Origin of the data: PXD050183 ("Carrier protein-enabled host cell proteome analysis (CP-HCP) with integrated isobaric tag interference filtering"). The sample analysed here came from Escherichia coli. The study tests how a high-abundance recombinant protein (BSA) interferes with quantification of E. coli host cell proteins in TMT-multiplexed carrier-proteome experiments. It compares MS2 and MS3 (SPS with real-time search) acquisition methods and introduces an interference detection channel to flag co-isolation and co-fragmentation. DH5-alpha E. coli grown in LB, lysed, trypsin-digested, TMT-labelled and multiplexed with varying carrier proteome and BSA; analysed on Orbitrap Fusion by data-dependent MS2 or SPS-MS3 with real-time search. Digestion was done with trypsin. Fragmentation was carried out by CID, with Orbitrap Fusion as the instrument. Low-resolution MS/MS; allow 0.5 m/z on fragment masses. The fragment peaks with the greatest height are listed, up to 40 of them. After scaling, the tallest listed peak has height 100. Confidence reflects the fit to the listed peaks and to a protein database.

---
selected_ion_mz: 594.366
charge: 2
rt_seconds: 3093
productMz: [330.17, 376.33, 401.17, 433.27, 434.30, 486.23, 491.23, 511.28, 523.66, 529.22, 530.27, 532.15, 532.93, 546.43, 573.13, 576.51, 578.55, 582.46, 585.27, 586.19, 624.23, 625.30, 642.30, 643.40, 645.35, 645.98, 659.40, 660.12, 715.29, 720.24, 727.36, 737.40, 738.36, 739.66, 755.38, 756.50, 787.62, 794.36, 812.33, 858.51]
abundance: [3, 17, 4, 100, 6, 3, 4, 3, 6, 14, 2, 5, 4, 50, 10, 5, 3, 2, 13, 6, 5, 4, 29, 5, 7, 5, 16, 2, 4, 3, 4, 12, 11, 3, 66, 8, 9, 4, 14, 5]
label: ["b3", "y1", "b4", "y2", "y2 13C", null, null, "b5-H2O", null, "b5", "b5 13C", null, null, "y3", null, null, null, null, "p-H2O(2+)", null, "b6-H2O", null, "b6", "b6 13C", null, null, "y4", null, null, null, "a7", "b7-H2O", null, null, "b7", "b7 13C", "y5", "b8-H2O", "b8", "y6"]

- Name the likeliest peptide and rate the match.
  * TDIAQLLGK(tmt) (confident)

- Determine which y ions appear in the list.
  y1, y2, y3, y4, y5 and y6.

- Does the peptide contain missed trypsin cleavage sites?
  Count: 0.

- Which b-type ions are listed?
  b3, b4, b5, b6, b7 and b8.

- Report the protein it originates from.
  Fructose-bisphosphate aldolase class 1 (fbaB, P0A991), residues 2 to 10.